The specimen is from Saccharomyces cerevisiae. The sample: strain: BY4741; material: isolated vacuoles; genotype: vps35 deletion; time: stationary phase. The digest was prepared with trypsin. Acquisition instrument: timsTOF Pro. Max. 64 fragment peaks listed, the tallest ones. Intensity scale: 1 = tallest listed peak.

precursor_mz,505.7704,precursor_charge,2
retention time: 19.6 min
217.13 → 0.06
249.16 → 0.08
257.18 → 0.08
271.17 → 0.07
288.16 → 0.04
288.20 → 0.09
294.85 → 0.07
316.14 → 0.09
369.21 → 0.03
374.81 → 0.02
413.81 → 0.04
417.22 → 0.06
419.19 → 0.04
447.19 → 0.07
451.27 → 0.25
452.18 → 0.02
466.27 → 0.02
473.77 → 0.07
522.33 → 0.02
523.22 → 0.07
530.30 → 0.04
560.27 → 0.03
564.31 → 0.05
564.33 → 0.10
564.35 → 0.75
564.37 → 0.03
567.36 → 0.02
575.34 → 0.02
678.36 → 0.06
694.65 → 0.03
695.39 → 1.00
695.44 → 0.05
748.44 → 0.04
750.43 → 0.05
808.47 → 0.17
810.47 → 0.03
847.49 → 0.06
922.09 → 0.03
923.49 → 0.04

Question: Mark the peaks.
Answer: y2-NH3 at 271.17, a3 at 288.16, y2 at 288.20, b3 at 316.14, b4 at 447.19, y3 at 451.27, b5 at 560.27, y4 at 564.35, y5-NH3 at 678.36, y5 at 695.39, y6 at 808.47, y7 at 923.49

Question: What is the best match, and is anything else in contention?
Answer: SDLMLYLR - confident

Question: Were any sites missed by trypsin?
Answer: Missed cleavages: none.

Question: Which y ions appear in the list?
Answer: y2, y3, y4, y5, y6 and y7.

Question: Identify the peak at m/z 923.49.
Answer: The peak at m/z 923.49 is the ion y7, which here means the last 7 residues (DLMLYLR), charge 1+.

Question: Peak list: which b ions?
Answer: b3, b4 and b5.